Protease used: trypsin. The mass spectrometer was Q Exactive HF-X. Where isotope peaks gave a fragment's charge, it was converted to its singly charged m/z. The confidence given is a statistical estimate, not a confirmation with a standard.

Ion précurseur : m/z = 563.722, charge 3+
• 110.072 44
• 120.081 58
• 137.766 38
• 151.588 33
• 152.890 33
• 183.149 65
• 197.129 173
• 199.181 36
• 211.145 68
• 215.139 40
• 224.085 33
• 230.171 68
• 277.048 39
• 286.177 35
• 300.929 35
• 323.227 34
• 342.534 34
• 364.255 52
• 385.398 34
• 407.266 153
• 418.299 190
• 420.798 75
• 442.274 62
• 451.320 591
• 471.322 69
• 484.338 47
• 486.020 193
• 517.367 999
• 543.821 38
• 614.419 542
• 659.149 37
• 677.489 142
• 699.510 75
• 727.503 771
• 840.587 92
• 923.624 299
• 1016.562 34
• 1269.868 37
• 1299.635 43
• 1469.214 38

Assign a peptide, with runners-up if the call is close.
(tmtpro)-LVPILTALIK(tmtpro)
Match confidence: very strong, 99%
Competing matches: -

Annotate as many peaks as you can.
183.149,internal PI-CO
197.129,internal VP
211.145,internal PI
215.139,internal LT
286.177,internal LTA
418.299,b1
451.320,y1
517.367,b2
614.419,b3
677.489,y3
699.510,a4
727.503,b4
840.587,b5
923.624,b6-H2O

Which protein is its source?
Mitochondrial GTPase 1 (MTG1, A0A9F5IGS4), residues 81 to 90.

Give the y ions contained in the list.
y1 and y3.

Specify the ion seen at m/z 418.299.
Ion: b1. m/z: 418.299. Corresponds to the first residue (L), charge 1+.